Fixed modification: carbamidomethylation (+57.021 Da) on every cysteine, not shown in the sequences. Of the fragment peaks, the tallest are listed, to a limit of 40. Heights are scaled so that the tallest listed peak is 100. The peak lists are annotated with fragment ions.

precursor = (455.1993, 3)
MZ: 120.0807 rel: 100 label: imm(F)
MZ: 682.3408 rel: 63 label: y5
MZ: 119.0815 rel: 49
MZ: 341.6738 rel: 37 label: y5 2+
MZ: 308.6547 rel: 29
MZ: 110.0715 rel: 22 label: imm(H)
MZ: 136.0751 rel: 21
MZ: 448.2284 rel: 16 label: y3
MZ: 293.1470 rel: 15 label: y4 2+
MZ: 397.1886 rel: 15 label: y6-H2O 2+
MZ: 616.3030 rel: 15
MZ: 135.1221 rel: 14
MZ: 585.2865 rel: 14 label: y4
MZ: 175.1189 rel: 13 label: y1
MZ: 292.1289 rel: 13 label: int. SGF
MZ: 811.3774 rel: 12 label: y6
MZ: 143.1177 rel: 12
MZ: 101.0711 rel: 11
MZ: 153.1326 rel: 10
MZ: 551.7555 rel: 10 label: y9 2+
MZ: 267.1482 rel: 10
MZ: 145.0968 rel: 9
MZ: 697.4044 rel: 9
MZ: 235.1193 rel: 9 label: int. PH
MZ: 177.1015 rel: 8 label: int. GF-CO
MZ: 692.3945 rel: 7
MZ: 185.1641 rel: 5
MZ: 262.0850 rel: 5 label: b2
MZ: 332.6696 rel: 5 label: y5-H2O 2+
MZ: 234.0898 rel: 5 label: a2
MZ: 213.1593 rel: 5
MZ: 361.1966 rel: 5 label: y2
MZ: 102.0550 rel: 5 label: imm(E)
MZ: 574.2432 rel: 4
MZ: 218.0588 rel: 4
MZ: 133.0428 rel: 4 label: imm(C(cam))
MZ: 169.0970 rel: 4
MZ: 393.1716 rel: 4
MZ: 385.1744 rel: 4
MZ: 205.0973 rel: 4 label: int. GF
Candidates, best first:
1. TCSGFEPHSWR - confident, 99%
Modified residues: only the fixed ones | Precursor error: -1.1 ppm | Matched intensity: 63% | Bond coverage: 7 of 10 | Protein match: LIM and cysteine-rich domains protein 1 (LMCD1, Q9NZU5) | Organism: Homo sapiens | Residues whose order the peaks leave open: T1-C2, S3-F5

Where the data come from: Sampled organism(s): Homo sapiens. Sample conditions: strain: HCA2-hTert; material: primary fibroblasts; genotype: ATG7 knockout; treatment: heavy SILAC labeling (13C6 Arg, 13C6 Lys); time: 2 days of labeling; medium: SILAC MEM with 15% dialyzed FBS; setting: confluent quiescent culture. Fragmentation was carried out by HCD.